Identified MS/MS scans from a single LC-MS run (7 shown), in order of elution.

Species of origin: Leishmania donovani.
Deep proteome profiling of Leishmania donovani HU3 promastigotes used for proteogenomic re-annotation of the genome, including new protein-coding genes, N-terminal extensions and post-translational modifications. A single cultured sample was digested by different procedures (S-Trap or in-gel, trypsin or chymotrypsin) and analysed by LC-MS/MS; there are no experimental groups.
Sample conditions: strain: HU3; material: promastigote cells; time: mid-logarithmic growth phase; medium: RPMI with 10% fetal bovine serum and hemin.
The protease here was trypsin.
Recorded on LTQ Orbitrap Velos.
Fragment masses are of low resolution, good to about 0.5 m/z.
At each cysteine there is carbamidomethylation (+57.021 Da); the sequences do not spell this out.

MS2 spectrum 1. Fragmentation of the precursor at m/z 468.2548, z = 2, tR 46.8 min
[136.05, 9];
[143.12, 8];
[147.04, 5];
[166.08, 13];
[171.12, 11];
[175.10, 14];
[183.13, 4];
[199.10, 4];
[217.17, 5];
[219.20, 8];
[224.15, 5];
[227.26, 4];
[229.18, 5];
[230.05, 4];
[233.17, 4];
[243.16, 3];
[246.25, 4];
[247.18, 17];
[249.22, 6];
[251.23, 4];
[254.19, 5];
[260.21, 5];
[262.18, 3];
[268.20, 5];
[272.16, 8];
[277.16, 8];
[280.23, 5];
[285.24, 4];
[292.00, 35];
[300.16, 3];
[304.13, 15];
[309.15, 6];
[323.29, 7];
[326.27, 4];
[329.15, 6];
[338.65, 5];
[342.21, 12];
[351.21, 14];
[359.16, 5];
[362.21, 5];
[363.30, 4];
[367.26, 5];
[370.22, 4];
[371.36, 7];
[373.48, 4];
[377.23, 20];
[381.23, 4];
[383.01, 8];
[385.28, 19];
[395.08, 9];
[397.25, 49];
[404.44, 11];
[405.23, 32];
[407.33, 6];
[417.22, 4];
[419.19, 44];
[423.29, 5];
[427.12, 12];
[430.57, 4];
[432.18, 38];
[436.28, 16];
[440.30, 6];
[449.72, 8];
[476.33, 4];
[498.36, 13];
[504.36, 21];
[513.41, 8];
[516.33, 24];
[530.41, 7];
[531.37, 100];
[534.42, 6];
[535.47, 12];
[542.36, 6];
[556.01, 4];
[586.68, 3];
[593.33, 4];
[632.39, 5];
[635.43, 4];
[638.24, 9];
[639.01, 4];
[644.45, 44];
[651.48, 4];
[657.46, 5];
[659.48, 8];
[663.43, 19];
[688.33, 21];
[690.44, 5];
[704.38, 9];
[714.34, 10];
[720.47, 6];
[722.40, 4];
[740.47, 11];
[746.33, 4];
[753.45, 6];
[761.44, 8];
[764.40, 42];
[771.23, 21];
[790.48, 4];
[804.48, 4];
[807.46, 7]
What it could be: {"GAYIVQER": "99%"}
Chemical formula: C41H66N12O13
Bonds covered: 6 of 7
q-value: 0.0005
Ions assigned:
  175.10 y(1)
  304.13 y(2)
  432.18 y(3)
  531.37 y(4)
  644.45 y(5)
  807.46 y(6)
  404.44 y(6) 2+
  292.00 b(3)
  405.23 b(4)
  504.36 b(5)
  632.39 b(6)
  761.44 b(7)
  136.05 Imm-Y

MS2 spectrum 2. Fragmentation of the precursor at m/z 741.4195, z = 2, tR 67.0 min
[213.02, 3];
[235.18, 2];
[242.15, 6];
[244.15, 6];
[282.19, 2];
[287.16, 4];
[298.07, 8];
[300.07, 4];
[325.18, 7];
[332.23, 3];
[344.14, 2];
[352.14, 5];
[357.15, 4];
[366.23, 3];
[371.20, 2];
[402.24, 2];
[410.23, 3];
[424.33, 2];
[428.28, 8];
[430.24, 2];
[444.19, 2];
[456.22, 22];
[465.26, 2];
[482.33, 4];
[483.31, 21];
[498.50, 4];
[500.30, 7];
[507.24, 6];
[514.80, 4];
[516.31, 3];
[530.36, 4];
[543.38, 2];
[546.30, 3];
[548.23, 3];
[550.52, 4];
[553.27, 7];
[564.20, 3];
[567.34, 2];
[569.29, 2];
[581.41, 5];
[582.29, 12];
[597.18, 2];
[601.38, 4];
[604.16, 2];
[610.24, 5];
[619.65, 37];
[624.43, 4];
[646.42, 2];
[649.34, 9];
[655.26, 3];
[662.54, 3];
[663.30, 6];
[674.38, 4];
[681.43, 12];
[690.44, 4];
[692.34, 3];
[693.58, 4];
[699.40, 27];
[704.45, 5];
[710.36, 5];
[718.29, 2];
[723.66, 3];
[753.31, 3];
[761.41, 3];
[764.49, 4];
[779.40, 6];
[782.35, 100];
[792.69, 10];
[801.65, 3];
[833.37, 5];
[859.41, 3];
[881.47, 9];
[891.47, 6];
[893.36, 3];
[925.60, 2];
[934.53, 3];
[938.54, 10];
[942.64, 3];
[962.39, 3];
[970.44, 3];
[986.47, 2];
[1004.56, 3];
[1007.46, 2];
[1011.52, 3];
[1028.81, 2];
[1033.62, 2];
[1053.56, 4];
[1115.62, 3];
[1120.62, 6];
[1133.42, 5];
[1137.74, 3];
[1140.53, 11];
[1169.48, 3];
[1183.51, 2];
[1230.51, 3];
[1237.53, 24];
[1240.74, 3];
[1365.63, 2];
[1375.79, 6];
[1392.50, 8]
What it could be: {"LKPDHVVYQGLGR": "90%"}
Chemical formula: C67H108N20O18
Bonds covered: 6 of 12
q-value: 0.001
Ions assigned:
  402.24 y(4)
  530.36 y(5)
  792.69 y(7)
  891.47 y(8)
  1240.74 y(11)
  242.15 b(2)
  690.44 b(6)
  1137.74 b(10)
  1011.52 y(9)-NH3
  934.53 b(8)-H2O
  1120.62 b(10)-NH3

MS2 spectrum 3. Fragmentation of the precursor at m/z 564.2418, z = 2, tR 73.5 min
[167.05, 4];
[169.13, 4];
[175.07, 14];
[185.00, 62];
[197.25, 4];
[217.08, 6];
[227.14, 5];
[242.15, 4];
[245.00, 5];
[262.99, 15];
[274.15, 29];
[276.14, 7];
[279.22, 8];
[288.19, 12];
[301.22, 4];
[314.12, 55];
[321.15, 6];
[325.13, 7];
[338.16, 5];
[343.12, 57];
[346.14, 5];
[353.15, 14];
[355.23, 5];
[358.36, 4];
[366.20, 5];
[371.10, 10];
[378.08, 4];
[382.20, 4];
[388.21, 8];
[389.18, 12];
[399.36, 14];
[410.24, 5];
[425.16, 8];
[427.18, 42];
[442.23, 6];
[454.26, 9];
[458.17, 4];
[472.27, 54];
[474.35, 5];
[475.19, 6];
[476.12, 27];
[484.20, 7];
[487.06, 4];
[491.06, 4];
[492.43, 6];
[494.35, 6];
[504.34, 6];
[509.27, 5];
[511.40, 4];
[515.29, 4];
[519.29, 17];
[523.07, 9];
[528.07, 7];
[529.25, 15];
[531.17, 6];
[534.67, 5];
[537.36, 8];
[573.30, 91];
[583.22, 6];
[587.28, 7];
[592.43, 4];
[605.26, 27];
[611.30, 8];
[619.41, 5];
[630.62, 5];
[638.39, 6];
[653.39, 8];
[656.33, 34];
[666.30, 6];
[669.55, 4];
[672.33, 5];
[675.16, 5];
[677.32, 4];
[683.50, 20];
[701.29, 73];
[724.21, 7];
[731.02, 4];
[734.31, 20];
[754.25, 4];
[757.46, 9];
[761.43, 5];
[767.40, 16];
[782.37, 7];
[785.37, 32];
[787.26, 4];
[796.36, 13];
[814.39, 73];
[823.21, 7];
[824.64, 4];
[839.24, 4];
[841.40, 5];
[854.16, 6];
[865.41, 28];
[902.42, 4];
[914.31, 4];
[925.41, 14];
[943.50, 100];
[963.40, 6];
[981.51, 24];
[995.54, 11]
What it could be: {"FDMEESDVR": "90%"}
Chemical formula: C46H70N12O19S
Bonds covered: 7 of 8
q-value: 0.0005
Ions assigned:
  175.07 y(1)
  274.15 y(2)
  389.18 y(3)
  476.12 y(4)
  605.26 y(5)
  734.31 y(6)
  865.41 y(7)
  262.99 b(2)
  523.07 b(4)
  854.16 b(7)
  371.10 y(3)-H2O
  458.17 y(4)-H2O
  587.28 y(5)-H2O
  245.00 b(2)-H2O
  366.20 a(3)

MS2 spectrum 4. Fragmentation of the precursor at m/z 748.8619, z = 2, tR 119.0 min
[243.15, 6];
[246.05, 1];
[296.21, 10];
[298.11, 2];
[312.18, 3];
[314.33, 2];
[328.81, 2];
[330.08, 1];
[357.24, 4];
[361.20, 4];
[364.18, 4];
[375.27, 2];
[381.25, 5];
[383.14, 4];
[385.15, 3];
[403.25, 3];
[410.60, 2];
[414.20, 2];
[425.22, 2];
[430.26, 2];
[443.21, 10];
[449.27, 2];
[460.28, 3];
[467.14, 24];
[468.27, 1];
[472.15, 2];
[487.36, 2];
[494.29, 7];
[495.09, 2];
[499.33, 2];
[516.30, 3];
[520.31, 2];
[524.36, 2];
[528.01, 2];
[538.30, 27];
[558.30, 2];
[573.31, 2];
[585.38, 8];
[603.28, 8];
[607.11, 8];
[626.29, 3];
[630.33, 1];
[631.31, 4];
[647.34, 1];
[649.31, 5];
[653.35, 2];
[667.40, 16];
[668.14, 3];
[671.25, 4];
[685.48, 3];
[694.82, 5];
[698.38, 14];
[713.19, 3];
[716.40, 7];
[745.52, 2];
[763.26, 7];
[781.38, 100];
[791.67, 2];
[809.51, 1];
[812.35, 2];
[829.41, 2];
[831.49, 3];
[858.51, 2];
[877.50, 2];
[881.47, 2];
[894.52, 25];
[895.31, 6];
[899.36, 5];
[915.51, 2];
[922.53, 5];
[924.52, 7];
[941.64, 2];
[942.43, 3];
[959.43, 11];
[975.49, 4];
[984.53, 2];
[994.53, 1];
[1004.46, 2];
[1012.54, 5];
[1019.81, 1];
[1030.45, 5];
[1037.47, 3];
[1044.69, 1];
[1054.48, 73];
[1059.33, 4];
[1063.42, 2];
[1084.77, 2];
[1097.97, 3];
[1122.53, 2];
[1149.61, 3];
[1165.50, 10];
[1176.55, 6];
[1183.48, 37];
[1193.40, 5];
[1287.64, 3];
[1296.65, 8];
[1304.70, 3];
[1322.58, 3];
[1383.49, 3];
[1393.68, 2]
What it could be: {"ISIECINEAYER": "99%"}
Chemical formula: C63H101N17O23S
Bonds covered: 9 of 11
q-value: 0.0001
Ions assigned:
  467.14 y(3)
  538.30 y(4)
  667.40 y(5)
  781.38 y(6)
  894.52 y(7)
  1054.48 y(8)
  1183.48 y(9)
  1296.65 y(10)
  443.21 b(4)
  603.28 b(5)
  716.40 b(6)
  959.43 b(8)
  1030.45 b(9)
  1322.58 b(11)
  763.26 y(6)-H2O
  877.50 y(7)-NH3
  1037.47 y(8)-NH3
  1165.50 y(9)-H2O
  296.21 b(3)-H2O
  425.22 b(4)-H2O
  585.38 b(5)-H2O
  698.38 b(6)-H2O
  812.35 b(7)-H2O
  942.43 b(8)-NH3
  1012.54 b(9)-H2O
  1176.55 b(10)-NH3
  1304.70 b(11)-H2O
  468.27 y(3) isotope

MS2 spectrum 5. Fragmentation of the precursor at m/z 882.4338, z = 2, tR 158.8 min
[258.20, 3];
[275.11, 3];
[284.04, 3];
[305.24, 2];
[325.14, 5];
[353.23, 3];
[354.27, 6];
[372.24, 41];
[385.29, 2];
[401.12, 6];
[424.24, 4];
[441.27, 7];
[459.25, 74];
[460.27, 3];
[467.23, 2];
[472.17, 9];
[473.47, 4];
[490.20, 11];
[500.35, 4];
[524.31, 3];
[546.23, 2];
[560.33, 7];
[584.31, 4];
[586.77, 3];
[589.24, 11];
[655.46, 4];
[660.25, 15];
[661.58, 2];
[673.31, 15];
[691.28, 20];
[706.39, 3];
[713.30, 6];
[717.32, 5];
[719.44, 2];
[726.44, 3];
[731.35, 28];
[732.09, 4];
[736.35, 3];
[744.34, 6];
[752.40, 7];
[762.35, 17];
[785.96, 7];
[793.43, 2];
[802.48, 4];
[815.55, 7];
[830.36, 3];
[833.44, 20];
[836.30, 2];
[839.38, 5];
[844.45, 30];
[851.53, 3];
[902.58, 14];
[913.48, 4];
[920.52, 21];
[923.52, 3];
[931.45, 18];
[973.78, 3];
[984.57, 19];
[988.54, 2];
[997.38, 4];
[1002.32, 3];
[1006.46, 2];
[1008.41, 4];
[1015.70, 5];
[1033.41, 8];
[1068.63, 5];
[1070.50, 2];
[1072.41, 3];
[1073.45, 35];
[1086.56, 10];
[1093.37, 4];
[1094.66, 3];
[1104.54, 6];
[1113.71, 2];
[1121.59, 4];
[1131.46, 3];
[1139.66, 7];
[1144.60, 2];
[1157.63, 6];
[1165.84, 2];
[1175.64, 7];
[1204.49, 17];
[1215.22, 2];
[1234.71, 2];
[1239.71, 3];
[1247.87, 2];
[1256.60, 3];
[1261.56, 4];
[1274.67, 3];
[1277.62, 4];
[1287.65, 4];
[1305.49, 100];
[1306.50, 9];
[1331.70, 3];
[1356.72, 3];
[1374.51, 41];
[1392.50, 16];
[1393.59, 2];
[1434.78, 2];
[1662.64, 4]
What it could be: {"[+42.0106]-SSDSAVAALSAAMTSPQK": "99%"}
Chemical formula: C72H122N20O29S
Bonds covered: 12 of 17
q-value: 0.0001
Ions assigned:
  275.11 y(2)
  372.24 y(3)
  459.25 y(4)
  560.33 y(5)
  691.28 y(6)
  762.35 y(7)
  833.44 y(8)
  920.52 y(9)
  1033.41 y(10)
  1104.54 y(11)
  1175.64 y(12)
  1274.67 y(13)
  490.20 b(5)
  589.24 b(6)
  660.25 b(7)
  731.35 b(8)
  844.45 b(9)
  931.45 b(10)
  1073.45 b(12)
  1204.49 b(13)
  1305.49 b(14)
  1392.50 b(15)
  258.20 y(2)-NH3
  354.27 y(3)-H2O
  441.27 y(4)-H2O
  744.34 y(7)-H2O
  1086.56 y(11)-H2O
  1157.63 y(12)-H2O
  1256.60 y(13)-H2O
  401.12 b(4)-H2O
  472.17 b(5)-H2O
  713.30 b(8)-H2O
  913.48 b(10)-H2O
  984.57 b(11)-H2O
  1287.65 b(14)-H2O
  1374.51 b(15)-H2O
  1277.62 a(14)
  673.31 y(6)-H2O or y(14) 2+
  460.27 y(4) isotope
  1306.50 b(14) isotope
  1393.59 b(15) isotope

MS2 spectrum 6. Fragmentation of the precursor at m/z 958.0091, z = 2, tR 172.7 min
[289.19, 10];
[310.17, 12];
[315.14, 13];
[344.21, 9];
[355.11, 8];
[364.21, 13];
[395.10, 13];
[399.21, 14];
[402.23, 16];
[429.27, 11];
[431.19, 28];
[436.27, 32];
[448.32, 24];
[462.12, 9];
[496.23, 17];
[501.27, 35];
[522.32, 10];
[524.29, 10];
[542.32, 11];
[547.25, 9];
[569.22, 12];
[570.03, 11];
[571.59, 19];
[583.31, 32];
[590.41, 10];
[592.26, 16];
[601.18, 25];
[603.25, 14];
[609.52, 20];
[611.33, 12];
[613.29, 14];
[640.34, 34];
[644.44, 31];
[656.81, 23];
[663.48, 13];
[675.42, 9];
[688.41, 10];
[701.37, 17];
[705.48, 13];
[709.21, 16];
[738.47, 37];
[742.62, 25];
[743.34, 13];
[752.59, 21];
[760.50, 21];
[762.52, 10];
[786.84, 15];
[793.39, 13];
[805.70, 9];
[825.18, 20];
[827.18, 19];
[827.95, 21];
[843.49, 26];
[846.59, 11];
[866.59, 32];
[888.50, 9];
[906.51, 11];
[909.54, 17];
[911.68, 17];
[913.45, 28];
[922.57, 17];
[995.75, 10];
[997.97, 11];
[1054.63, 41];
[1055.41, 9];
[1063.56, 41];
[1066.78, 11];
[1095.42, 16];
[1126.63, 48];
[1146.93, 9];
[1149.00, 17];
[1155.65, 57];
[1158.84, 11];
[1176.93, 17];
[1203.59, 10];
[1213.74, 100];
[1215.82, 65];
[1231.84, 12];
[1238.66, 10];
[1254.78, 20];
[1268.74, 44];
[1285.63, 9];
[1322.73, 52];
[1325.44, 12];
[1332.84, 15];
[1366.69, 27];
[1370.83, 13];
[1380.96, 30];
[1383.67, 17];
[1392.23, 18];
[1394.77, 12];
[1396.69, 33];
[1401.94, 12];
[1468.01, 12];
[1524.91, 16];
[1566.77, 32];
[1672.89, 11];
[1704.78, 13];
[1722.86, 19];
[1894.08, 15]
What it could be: {"SFVGGAQLTTSLLGFSMAK": "99%"}
Chemical formula: C86H139N21O26S
Bonds covered: 11 of 18
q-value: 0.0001
Ions assigned:
  436.27 y(4)
  583.31 y(5)
  640.34 y(6)
  866.59 y(8)
  1054.63 y(10)
  1155.65 y(11)
  1268.74 y(12)
  1396.69 y(13)
  1524.91 y(15)
  448.32 b(5)
  760.50 b(8)
  1332.84 b(14)
  1566.77 b(16)
  501.27 b(6)-H2O
  743.34 b(8)-NH3
  843.49 b(9)-H2O

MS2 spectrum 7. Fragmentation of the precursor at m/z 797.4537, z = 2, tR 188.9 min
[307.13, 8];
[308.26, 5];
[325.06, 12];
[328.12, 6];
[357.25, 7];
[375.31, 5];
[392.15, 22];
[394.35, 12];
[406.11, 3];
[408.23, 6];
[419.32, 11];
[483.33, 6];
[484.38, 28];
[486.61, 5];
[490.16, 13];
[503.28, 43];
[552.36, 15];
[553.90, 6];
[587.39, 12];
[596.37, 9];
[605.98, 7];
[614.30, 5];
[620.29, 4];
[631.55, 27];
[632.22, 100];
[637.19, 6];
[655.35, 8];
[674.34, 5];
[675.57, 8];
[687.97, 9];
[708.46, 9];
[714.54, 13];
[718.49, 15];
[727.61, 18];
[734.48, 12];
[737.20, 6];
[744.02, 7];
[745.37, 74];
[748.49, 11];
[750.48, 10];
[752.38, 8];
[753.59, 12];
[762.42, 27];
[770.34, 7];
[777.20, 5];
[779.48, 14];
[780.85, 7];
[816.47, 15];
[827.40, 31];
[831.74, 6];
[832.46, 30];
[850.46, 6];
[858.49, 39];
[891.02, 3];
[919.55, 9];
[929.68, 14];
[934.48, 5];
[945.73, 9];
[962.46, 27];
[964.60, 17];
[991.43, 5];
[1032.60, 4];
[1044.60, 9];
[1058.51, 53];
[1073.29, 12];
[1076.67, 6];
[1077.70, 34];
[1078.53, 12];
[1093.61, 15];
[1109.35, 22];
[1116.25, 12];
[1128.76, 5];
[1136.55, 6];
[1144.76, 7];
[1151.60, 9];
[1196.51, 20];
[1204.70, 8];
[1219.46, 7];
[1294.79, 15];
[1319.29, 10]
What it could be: {"TAVFVFALLEQVEK": "99%"}
Chemical formula: C76H120N16O21
Bonds covered: 8 of 13
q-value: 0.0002
Ions assigned:
  375.31 y(3)
  503.28 y(4)
  632.22 y(5)
  745.37 y(6)
  858.49 y(7)
  929.68 y(8)
  1076.67 y(9)
  419.32 b(4)
  962.46 b(9)
  1219.46 b(11)
  357.25 y(3)-H2O
  614.30 y(5)-H2O
  718.49 b(7)-H2O
  490.16 a(5)
  934.48 a(9)